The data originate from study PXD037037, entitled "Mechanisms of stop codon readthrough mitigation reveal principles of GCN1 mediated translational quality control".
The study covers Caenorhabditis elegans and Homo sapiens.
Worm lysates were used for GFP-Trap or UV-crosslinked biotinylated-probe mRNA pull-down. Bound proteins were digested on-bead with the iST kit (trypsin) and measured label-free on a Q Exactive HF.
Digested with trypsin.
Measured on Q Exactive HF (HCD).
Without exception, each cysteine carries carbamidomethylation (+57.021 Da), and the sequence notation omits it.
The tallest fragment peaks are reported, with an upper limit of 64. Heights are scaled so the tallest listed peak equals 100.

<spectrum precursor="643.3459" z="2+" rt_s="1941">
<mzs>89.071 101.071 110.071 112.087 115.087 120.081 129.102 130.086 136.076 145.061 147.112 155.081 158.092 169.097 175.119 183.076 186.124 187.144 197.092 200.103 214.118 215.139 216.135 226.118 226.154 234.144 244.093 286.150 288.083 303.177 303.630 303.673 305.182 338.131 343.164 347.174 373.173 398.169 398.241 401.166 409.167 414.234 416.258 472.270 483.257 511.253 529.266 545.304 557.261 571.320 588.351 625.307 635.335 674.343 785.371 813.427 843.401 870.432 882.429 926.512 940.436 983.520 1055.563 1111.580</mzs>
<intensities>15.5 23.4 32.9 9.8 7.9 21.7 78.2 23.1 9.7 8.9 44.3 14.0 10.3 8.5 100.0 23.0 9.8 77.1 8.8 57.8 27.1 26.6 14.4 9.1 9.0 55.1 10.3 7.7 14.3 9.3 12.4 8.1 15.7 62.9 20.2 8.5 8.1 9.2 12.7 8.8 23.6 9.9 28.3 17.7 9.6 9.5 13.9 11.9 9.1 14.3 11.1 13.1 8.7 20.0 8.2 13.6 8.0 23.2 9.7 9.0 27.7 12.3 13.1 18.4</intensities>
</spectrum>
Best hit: VNELREELQR
Est. probability: 99%
Other possibilities: none
Modifications: none | Chemical formula: C53H92N18O19 | Share of listed intensity explained: 32% | Backbone bonds with an ion: 7 of 9 | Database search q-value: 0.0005 | Protein: Heterogeneous nuclear ribonucleoprotein U-like protein 1 (HNRNPUL1, Q9BUJ2) | Taxon: Homo sapiens | Measured neutral mass: 1284.677 Da | Residues whose order the peaks leave open: V1-N2, L4-R5
Peak annotations:
mz,ion
101.071,imm. Q
112.087,imm. R-NH3
158.092,y1-NH3
175.119,y1
186.124,a2
197.092,b2-NH3
214.118,b2
286.150,y2-NH3
303.177,y2
343.164,b3
416.258,y3
472.270,y7^2
483.257,b8-H2O^2
545.304,y4
674.343,y5
813.427,y6-NH3
870.432,b7
926.512,y7-NH3
983.520,b8
1055.563,y8-NH3
1111.580,b9